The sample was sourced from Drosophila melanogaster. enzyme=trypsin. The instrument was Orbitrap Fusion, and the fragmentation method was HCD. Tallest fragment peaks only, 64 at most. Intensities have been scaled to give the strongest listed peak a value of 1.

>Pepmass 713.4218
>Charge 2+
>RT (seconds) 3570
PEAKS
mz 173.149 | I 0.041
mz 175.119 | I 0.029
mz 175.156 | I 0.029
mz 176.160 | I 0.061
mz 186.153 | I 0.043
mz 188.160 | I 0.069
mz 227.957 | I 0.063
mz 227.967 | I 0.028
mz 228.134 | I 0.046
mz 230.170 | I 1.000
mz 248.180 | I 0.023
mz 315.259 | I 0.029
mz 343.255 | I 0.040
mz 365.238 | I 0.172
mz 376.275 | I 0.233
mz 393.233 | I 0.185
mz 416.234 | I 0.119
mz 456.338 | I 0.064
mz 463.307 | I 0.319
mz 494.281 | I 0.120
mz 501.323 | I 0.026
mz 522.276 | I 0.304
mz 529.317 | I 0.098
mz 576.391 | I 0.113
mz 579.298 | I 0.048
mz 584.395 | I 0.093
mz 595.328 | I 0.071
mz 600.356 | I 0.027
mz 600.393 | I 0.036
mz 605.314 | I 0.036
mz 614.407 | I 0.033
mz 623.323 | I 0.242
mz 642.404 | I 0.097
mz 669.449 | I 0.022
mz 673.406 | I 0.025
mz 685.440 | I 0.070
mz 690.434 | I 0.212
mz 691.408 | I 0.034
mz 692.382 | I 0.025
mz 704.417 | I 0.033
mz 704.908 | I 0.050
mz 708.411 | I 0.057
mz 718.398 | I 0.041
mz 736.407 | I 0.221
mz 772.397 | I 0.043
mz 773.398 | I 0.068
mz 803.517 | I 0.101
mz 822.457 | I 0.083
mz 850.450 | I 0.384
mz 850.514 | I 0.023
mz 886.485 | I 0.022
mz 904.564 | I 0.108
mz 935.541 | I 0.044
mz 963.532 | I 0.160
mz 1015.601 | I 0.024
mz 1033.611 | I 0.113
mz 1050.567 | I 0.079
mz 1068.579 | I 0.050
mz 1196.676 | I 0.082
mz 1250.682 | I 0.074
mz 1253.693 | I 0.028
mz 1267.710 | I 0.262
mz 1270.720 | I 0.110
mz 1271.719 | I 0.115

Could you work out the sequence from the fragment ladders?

Precursor m/z = 713.4218, charge = 2+, neutral mass = 1424.829 Da.

y ladder, read from the C-terminal end, beginning with water plus a proton (19.018):
y1 376.275: +357.257 = K(+229.16)
y2 463.307: +87.032 = S
y3 576.391: +113.084 = L/I
y4 690.434: +114.043 = N
y5 803.517: +113.083 = L/I
y6 904.564: +101.047 = T
y7 1033.611: +129.047 = E
Difference between MH+ and the last y ion: 392.23 = Y with the terminal +229.16

b ions read from the N-terminal end; the starting point is a proton (1.007):
b1 393.233: +392.226 = Y with the terminal +229.16
b2 522.276: +129.043 = E
b3 623.323: +101.047 = T
b4 736.407: +113.084 = L/I
b5 850.450: +114.043 = N
b6 963.532: +113.082 = L/I
b7 1050.567: +87.035 = S
From the last b ion to the whole peptide (MH+ - H2O): 357.26 = K(+229.16)

Answer: the peptide is [TMT6plex]-YETLNISK[TMT6plex], with calculated mass 1424.828 Da. The ladders do not distinguish L from I.

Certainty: near certain, 99%
Annotation: 228.13 is int(LN) | 230.17 is intact tag | 365.24 is a1+ | 376.28 is y1+ | 393.23 is b1+ | 463.31 is y2+ | 494.28 is a2+ | 522.28 is b2+ | 576.39 is y3+ | 595.33 is a3+ | 605.31 is b3-H2O+ | 623.32 is b3+ | 673.41 is y4-NH3+ | 690.43 is y4+ | 704.42 is precursor-H2O++ | 704.91 is precursor-NH3++ | 708.41 is a4+ | 718.40 is b4-H2O+ | 736.41 is b4+ | 803.52 is y5+ | 822.46 is a5+ | 850.45 is b5+ | 904.56 is y6+ | 935.54 is a6+ | 963.53 is b6+ | 1015.60 is y7-H2O+ | 1033.61 is y7+ | 1050.57 is b7+